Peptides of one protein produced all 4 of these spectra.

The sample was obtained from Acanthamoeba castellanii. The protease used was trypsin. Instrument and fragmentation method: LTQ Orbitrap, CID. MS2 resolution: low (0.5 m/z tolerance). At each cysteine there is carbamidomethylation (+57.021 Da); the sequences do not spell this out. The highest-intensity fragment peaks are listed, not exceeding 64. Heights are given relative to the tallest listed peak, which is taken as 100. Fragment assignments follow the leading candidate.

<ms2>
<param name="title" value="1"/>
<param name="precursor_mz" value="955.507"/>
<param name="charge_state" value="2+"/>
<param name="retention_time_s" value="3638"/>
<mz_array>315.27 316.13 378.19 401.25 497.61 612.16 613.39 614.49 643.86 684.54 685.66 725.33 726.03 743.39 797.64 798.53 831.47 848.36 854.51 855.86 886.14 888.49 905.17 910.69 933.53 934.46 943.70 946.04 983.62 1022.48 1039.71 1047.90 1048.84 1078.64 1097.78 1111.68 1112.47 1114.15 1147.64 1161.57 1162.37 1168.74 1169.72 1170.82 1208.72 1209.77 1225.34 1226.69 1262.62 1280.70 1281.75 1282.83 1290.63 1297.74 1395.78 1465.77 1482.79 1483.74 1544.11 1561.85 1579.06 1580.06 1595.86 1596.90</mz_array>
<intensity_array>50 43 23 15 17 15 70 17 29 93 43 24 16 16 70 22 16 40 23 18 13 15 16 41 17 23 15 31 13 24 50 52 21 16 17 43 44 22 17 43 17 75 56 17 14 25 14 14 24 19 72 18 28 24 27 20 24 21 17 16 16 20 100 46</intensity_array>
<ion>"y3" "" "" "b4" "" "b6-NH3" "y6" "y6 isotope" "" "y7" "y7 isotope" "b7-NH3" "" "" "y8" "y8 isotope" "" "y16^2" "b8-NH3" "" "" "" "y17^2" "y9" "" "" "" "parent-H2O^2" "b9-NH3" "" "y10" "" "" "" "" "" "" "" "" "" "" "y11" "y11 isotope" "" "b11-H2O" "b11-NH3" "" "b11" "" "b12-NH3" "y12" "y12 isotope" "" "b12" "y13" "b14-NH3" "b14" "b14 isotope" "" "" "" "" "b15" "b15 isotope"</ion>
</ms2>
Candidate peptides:
1. TNNANNLEELIANALPAK (secure)

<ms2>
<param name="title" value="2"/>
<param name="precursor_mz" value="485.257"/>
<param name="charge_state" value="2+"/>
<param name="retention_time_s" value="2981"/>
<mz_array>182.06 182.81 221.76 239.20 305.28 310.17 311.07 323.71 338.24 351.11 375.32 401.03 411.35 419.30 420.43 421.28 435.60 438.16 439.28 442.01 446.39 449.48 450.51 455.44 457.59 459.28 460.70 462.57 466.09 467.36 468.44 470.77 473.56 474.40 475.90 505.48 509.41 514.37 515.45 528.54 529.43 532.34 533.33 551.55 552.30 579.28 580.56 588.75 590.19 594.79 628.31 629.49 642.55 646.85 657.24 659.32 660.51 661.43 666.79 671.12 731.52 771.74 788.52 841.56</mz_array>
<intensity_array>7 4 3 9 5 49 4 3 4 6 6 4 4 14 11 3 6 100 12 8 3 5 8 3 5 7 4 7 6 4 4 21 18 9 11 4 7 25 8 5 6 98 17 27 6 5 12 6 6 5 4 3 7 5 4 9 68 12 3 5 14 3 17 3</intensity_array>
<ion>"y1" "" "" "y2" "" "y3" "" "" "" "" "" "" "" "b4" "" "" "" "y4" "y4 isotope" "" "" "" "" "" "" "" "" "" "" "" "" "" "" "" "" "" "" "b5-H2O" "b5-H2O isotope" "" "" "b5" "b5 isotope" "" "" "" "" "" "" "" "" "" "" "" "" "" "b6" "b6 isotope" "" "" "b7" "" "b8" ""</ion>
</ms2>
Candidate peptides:
1. LSFALQAGY (secure)

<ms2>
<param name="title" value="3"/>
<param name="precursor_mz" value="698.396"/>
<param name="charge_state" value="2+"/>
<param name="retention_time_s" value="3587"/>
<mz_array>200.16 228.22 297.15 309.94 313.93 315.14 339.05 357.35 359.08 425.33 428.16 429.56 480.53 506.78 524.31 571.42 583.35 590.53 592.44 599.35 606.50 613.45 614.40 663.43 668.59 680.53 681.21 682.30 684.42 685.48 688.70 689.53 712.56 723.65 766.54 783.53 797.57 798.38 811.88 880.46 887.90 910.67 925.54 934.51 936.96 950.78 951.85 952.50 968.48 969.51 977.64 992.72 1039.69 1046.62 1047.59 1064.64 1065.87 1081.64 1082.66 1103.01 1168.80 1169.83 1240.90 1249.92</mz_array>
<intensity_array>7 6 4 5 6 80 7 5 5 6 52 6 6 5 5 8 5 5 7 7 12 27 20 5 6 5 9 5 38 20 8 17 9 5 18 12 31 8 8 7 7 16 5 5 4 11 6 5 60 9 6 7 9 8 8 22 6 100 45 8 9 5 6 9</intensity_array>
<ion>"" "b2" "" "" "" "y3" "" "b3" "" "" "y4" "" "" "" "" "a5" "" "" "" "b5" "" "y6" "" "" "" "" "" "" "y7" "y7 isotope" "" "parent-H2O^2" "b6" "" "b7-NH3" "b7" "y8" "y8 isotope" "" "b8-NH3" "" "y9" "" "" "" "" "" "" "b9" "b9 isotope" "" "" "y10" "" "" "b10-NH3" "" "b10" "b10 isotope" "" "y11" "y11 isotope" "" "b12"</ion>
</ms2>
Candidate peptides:
1. NLEELIANALPAK (secure)

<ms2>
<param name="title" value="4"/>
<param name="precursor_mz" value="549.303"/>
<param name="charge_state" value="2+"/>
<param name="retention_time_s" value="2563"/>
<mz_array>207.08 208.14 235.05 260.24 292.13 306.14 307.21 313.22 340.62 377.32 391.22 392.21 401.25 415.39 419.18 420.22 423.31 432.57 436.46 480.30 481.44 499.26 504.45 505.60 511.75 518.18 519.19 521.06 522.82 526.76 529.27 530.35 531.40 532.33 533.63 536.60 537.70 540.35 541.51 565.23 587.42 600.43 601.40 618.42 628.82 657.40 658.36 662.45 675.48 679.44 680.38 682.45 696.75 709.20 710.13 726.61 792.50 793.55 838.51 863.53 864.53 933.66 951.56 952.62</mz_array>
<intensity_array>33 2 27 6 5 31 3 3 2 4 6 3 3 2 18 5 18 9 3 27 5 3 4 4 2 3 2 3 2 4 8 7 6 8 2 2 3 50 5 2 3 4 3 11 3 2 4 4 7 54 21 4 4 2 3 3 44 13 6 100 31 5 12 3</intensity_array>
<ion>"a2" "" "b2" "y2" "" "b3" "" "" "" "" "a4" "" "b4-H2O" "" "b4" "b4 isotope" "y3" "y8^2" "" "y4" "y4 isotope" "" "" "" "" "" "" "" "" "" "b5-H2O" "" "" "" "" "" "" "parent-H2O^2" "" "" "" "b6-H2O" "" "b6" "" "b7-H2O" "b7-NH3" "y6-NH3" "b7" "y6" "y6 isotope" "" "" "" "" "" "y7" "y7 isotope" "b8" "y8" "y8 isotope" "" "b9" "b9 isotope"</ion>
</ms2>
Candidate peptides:
1. SFALQAGYIK (secure)

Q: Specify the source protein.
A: Chorismate mutase, putative (ACA1_069820, L8HDT6).

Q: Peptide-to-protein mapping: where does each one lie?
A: TNNANNLEELIANALPAK (21-38), NLEELIANALPAK (26-38), LSFALQAGY (114-122), SFALQAGYIK (115-124).

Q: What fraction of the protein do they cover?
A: They account for 29 of the protein's 195 residues (15%).